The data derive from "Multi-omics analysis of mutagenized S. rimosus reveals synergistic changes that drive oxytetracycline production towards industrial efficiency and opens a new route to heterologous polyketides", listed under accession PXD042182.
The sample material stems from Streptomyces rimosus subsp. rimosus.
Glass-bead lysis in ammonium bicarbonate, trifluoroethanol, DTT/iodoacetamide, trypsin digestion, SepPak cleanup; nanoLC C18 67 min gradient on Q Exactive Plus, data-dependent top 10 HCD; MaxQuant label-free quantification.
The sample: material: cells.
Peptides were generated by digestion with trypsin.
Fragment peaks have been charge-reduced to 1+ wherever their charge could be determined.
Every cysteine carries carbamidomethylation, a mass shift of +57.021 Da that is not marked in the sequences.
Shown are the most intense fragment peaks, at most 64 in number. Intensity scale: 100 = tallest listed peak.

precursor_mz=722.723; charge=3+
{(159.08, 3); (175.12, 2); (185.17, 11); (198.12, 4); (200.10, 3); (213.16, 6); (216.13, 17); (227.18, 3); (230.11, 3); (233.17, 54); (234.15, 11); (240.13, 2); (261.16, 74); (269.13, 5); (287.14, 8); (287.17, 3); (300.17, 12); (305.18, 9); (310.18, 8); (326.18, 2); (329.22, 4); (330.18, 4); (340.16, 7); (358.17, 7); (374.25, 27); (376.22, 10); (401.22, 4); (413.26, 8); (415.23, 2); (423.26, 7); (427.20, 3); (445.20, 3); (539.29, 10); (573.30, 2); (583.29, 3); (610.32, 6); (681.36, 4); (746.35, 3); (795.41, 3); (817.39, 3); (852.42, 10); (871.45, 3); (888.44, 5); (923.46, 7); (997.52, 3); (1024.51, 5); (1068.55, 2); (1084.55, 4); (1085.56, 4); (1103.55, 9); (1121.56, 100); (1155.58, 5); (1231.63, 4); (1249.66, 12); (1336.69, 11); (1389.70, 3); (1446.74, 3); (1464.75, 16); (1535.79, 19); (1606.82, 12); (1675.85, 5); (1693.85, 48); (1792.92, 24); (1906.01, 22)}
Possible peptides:
1. FLLVSAAGASKPTAGNAAYAASK (99%)
Modified residues: none
Chemical formula: C97H156N26O30
Cleavages seen: 19 of 22
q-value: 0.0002
Protein: Short-chain type dehydrogenase/reductase (SRIMR7_34710, A0ABY3ZAJ3)
Residues: 147-169
Order taken from the database: F1-L2, G8-A9, S22-K23
Marked peaks:
mz,ion
159.08,internal-SA
185.17,internal-LV-CO
200.10,internal-AAG
213.16,internal-LV
216.13,y2-H2O
227.18,internal-LL
230.11,internal-SAA
233.17,a2
234.15,y2
261.16,b2
287.14,internal-SAAG
287.17,y3-H2O
305.18,y3
374.25,b3
376.22,y4
539.29,y5
610.32,y6
681.36,y7
795.41,y8
852.42,y9
923.46,y10
1024.51,y11
1103.55,y12-H2O
1121.56,y12
1249.66,y13
1336.69,y14
1446.74,y16-H2O
1464.75,y16
1535.79,y17
1606.82,y18
1675.85,y19-H2O
1693.85,y19
1792.92,y20
1906.01,y21